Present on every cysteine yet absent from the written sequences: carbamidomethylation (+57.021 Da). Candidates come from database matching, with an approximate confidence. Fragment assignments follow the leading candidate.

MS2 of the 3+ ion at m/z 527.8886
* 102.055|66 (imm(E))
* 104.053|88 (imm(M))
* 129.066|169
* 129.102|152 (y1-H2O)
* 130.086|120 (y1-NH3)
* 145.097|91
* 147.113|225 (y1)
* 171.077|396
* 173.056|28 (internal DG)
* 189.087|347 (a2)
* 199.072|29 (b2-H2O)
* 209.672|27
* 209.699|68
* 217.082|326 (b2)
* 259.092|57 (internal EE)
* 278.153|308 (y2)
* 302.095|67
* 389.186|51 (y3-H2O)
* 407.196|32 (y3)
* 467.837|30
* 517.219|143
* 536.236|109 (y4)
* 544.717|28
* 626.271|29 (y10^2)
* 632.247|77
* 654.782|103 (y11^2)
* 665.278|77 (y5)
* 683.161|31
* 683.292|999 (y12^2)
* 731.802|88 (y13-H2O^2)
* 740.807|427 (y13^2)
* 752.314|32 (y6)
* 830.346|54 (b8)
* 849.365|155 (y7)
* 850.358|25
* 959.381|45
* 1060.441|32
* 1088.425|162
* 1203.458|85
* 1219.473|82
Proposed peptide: TDGGMRDPSEEEMK
Reliability: 99%
Elemental formula: C61H100N18O27S2
Monoisotopic mass: 1580.6447 Da
Precursor error: -0.4 ppm
Matched intensity: 71%
Cleavages seen: 11 of 13
Neutral mass: 1580.644 Da

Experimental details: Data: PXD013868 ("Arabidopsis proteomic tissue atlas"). Sample source (organism): Arabidopsis thaliana. Enzyme: trypsin. Instrument = Q Exactive HF; fragmentation = HCD.